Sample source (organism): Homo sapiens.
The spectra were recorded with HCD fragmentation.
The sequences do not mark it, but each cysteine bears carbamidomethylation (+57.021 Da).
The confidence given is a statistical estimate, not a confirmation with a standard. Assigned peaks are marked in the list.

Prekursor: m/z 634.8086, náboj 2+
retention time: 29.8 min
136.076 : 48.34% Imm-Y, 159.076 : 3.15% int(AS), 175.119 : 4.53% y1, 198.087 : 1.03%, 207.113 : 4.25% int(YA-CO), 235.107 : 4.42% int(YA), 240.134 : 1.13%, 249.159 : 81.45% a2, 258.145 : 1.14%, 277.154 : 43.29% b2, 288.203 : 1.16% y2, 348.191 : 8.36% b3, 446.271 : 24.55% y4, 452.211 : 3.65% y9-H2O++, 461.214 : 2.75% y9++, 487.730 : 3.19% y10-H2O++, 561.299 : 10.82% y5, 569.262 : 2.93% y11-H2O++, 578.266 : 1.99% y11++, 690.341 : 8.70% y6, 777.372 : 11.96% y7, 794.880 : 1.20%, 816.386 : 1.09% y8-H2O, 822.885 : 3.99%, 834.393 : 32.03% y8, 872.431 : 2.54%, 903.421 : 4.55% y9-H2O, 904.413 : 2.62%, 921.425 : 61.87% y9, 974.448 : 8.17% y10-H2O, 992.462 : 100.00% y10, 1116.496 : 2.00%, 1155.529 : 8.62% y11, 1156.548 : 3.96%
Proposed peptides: {"LYASGSEDGTLR": 0.99}
Modified residues: none; Molecular formula: C53H85N15O21; Precursor mass error: -1.4 ppm; Protein: Serine-threonine kinase receptor-associated protein (STRAP, Q9Y3F4); Residues: 279-290; Species: Homo sapiens